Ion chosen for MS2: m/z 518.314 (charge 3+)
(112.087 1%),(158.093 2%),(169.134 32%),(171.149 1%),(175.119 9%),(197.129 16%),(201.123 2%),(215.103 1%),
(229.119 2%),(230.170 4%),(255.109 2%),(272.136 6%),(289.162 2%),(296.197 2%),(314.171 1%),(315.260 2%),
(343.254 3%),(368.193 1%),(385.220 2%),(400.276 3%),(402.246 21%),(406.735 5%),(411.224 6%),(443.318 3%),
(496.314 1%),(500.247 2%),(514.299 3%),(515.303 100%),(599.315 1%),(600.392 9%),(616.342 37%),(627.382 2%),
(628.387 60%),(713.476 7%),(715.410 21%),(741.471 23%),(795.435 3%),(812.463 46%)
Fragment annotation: 515.303 (b(3)+) | 628.387 (b(4)+) | 812.463 (y(7)+) | 616.342 (y(5)+) | 169.134 (int PV-CO) | 741.471 (b(5)+) | 715.410 (y(6)+) | 402.246 (y(3)+) | 197.129 (int PV) | 175.119 (y(1)+) | 600.392 (a(4)+) | 713.476 (a(5)+) | 272.136 (y(2)-NH3+) | 411.224 (int PVVD) | 406.735 (y(7)++) | 230.170 (whole tag) | 343.254 (b(1)+) | 400.276 (b(2)+) | 795.435 (y(7)-NH3+) | 315.260 (a(1)+) | 201.123 (int DL-CO) | 289.162 (y(2)+) | 385.220 (y(3)-NH3+) | 500.247 (y(4)-NH3+) | 296.197 (int PVV) | 229.119 (int DL) | 158.093 (y(1)-NH3+) | 314.171 (int VVD) | 599.315 (y(5)-NH3+) | 112.087 (R-NH3 immonium) | 215.103 (int VD)
Proposed sequence: [+229.1629]-IGDLLPVVDLNR, probability 0.99
Formula: C67[13C]4H122N17[15N]O20
Theoretical neutral mass: 1551.9187 Da
Intensity explained: 97%
Bonds covered: 10 of 11
Observed mass: 1551.920 Da
Order not shown by the fragments: V8-D9

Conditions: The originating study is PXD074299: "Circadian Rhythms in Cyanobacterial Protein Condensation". The sample originates from Synechococcus elongatus PCC 7942 = FACHB-805. Pellet and supernatant proteins chloroform-methanol extracted, trypsin digested, TMT labelled and fractionated; nano C18 Reprosil column, 180 min ACN gradient, Orbitrap Fusion Lumos DDA top20 HCD. Sample details: strain: PCC 7942; time: dawn; extract: insoluble pellet fraction. Protease: trypsin. These are HCD spectra acquired on Orbitrap Fusion Lumos.